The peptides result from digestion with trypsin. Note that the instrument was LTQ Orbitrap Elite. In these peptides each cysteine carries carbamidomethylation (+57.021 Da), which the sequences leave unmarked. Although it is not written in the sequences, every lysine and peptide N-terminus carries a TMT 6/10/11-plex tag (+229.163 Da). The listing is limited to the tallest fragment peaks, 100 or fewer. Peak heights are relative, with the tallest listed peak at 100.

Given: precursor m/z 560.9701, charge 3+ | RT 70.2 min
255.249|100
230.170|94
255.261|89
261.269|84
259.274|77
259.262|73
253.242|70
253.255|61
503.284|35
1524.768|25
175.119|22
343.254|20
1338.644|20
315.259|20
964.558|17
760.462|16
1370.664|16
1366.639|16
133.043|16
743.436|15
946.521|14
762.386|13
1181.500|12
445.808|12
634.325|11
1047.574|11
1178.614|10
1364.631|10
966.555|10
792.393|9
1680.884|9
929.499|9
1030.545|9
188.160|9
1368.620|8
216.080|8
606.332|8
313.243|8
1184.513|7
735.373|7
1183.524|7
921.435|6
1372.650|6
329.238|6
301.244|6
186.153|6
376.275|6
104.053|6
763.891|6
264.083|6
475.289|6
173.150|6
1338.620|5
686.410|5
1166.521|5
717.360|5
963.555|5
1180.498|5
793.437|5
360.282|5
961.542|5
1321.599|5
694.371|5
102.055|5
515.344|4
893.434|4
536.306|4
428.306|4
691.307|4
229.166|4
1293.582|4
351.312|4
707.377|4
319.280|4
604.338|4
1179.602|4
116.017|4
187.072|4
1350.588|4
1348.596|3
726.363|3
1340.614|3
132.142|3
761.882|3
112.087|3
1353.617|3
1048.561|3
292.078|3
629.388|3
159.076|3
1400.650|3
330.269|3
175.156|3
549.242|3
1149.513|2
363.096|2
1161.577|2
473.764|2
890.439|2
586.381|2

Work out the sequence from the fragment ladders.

Neutral mass 1679.888 Da (precursor m/z 560.9701, 3+).

y ladder from the C-terminus, baseline water + proton = 19.018:
y1 175.119: +156.101 = R
y(n) 760.462: +585.343 = an unread stretch
y(n) 946.521: +186.059 = a gap that fits A + D, or E + G (order open)
y(n) 1047.574: +101.053 = T
y(n) 1178.614: +131.040 = M
y(n) 1338.644: +160.030 = C(+57.02)
From the final y ion to the whole peptide (MH+): 342.25 = L/I with the terminal +229.16

The b series is read from the N-terminus and starts from a proton (1.007):
b1 343.254: +342.247 = L/I with the terminal +229.16
b2 503.284: +160.030 = C(+57.02)
b3 634.325: +131.041 = M
b4 735.373: +101.048 = T
b5 792.393: +57.020 = G
b6 921.435: +129.042 = E
b(n) 1149.513: +228.078 = a gap that fits M + P, or N + N (order open)
From: last b ion; to: whole peptide (MH+ - H2O); difference: 513.37 = a gap that fits K(+229.16) + R (order open)

Across the two ladders, b 1149.513 to the complement of y 175.119: 357.27 = K(+229.16)

So far the sequence reads LCMTGE[gap 228.078]KR, with masses in place of the unread parts. Leu and Ile weigh the same, so both are written L.

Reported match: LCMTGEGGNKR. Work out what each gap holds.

GGN accounts for the 228.078 gap (calc. 228.086).
Peptide mass: 1679.885 Da (calculated).

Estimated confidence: very high, 99%
Peak identities:
* 230.170 = whole tag
* 503.284 = b2
* 175.119 = y1
* 343.254 = b1
* 1338.644 = y10
* 315.259 = a1
* 760.462 = y5
* 133.043 = immonium C(cam)
* 743.436 = y5-NH3
* 946.521 = y7
* 634.325 = b3
* 1047.574 = y8
* 1178.614 = y9
* 792.393 = b5
* 1680.884 = precursor
* 929.499 = y7-NH3
* 1030.545 = y8-NH3
* 606.332 = a3
* 735.373 = b4
* 921.435 = b6
* 104.053 = immonium M
* 475.289 = a2
* 686.410 = y4-NH3
* 717.360 = b4-H2O
* 102.055 = immonium E
* 515.344 = y2-NH3
* 707.377 = a4
* 112.087 = immonium R-NH3
* 629.388 = y3-NH3
* 1149.513 = b9
* 1161.577 = y9-NH3
* 473.764 = y7++